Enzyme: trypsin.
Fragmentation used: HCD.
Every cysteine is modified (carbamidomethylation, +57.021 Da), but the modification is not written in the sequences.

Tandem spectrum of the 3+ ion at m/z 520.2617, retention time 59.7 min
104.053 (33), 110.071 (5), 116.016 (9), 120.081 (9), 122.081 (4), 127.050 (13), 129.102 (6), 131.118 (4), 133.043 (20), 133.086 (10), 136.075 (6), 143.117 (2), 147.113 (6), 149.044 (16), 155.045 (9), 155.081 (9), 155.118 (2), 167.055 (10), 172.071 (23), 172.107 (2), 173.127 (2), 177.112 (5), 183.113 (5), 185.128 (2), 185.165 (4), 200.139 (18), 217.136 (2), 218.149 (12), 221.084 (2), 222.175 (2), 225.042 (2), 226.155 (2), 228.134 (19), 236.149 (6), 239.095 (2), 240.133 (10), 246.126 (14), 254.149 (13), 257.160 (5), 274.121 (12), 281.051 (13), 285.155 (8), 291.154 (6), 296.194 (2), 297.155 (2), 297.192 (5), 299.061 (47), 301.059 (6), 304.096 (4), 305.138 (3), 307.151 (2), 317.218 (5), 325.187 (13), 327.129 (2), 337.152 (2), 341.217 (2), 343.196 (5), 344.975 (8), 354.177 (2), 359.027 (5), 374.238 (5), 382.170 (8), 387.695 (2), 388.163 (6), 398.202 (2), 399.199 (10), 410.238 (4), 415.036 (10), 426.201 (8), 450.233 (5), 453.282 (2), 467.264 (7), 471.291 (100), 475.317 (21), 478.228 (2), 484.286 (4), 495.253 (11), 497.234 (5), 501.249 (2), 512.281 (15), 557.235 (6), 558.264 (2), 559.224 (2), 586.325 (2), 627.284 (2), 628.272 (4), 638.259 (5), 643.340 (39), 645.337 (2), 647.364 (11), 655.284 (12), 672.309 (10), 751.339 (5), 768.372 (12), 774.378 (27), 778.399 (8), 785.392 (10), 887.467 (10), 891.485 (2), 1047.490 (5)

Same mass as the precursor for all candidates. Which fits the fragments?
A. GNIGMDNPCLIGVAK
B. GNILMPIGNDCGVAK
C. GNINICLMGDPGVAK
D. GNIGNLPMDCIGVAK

C, peptide GNINICLMGDPGVAK. Matched fragment ions of the b and y series: 6 for A, 7 for B, 18 for C and 7 for D.

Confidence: very high
Fragment assignments: {"147.113": "y1", "218.149": "y2", "317.218": "y3", "374.238": "y4", "471.291": "y5", "236.149": "y5++", "586.325": "y6", "643.340": "y7", "774.378": "y8", "387.695": "y8++", "887.467": "y9", "1047.490": "y10", "172.071": "b2", "285.155": "b3", "399.199": "b4", "512.281": "b5", "672.309": "b6", "785.392": "b7", "129.102": "y1-H2O", "200.139": "y2-H2O", "155.045": "b2-NH3", "382.170": "b4-NH3", "495.253": "b5-NH3", "655.284": "b6-NH3", "768.372": "b7-NH3", "257.160": "a3", "484.286": "a5", "155.081": "int. PG", "228.134": "int. NI", "246.126": "int. IC-CO", "254.149": "int. PGV", "274.121": "int. IC", "304.096": "int. MGD", "325.187": "int. PGVA", "327.129": "int. GDPG", "341.217": "int. INI", "388.163": "int. NIC", "501.249": "int. INIC", "104.053": "imm. M", "133.043": "imm. C(cam)"}